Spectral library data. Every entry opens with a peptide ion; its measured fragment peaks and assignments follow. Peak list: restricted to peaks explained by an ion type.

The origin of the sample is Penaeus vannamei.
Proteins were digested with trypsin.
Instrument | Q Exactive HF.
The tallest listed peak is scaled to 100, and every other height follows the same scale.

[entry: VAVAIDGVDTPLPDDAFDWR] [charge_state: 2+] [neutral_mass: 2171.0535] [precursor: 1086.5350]
No.        m/z        I %        Ion
-------------------------------------------
1          143.118    8          a2
2          157.133    5          int(AI-CO)
3          159.092    4          immonium W
4          171.113    37         b2
5          175.119    13         y1
6          183.149    3          int(PL-CO)
7          185.129    5          int(AI)
8          211.144    3          int(PL)
9          213.087    3          int(PD)
10         217.081    3          int(DT)
11         242.150    17         int(AVA)
12         270.181    43         b3
13         272.123    7          int(DGV)
14         284.196    9          int(VAI)
15         286.140    5          int(IDG)
16         300.154    5          int(AID)
17         313.223    8          a4
18         341.218    33         b4
19         344.169    5          y2-NH3
20         355.233    16         int(AVAI)
21         361.198    100        y2
22         385.207    3          int(IDGV)
23         399.224    5          int(VAID)
24         454.302    4          b5
25         476.225    5          y3
26         623.290    3          y4
27         626.351    6          b7
28         661.248    4          int(PDDAFD)
29         694.330    27         y5
30         809.357    16         y6
31         1021.437   23         y8
32         1231.574   34         y10
33         1332.623   15         y11
34         1447.649   13         y12
35         1603.741   7          y14
36         1718.769   5          y15
END
Confidence in the match: 0.99

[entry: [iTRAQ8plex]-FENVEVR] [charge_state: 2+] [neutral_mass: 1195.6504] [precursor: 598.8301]
No.        m/z        I %        Ion
-------------------------------------------
1          102.055    8          immonium E
2          112.087    7          immonium R-NH3
3          158.092    15         y1-NH3
4          175.118    70         y1
5          257.160    11         y2-NH3
6          274.186    100        y2
7          403.228    5          y3
8          452.272    27         b1
9          502.299    4          y4
10         581.316    14         b2
11         589.819    7          prec-H2O++
12         616.340    22         y5
13         695.360    28         b3
14         727.370    6          y6-H2O
15         745.383    26         y6
16         794.427    17         b4
17         923.471    33         b5
END
Confidence in the match: 0.99